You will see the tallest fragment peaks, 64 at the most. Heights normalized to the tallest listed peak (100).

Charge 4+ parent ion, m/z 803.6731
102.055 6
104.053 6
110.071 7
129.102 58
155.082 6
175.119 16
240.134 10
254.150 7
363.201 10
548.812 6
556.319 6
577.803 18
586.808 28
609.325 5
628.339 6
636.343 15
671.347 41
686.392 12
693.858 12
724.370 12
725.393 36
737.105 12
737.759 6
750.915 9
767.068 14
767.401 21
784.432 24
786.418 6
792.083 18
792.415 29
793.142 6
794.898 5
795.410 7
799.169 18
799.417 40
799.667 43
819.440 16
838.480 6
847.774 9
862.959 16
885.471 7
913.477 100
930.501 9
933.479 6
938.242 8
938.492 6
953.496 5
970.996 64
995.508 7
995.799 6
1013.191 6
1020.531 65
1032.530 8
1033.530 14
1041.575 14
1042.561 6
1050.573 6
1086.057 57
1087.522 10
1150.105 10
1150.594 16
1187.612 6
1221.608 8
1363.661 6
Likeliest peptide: RLTNADLEKMVDTSHEWIIERTGIVER
Confidence: confident, 99%
Also possible: nothing close
Chemical formula: C138H227N41O45S; Calculated monoisotopic mass: 3210.6455 Da; Mass error: +5.5 ppm; Matched intensity: 66%; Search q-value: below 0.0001; Protein match: Beta-ketoacyl-[acyl-carrier-protein] synthase III (fabH, B2UPJ0); Observed mass: 3210.663 Da; Stretches of unproven order: R1-A5, W17-E26
What each peak is: immonium E at 102.06, immonium M at 104.05, immonium H at 110.07, y_1+ at 175.12, b_5+ at 556.32, b_10-H2O++ at 577.80, b_10++ at 586.81, y_15+++ at 609.33, b_11++ at 636.34, b_6+ at 671.35, y_11++ at 686.39, b_12++ at 693.86, y_18+++ at 724.37, y_12++ at 750.92, y_19+++ at 767.07, b_7-NH3+ at 767.40, b_7+ at 784.43, prec-H2O++++ at 799.17, prec-NH3++++ at 799.42, prec-NH3++++ 13C at 799.67, y_13++ at 819.44, y_21+++ at 847.77, y_14++ at 862.96, b_8+ at 913.48, y_16++ at 971.00, b_26+++ at 1013.19, y_17++ at 1020.53, b_9+ at 1041.58, y_18++ at 1086.06, y_19++ at 1150.11
Probable second peptide in the scan: MLRQPPVLDMEGGIKLTHELDIPGDLAPR, 4+, precursor 803.68. Ions: y_6+ at 628.34, y_7+ at 725.39, y_8+ at 838.48, b_9+ at 1050.57

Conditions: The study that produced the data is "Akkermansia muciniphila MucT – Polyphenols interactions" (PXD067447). The sample material stems from Akkermansia muciniphila ATCC BAA-835. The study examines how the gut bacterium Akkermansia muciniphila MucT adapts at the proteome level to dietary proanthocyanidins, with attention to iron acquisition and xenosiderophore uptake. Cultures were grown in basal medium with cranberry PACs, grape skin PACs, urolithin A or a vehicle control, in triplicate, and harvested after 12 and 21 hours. enzyme=trypsin. Setup: Orbitrap Exploris 480, HCD.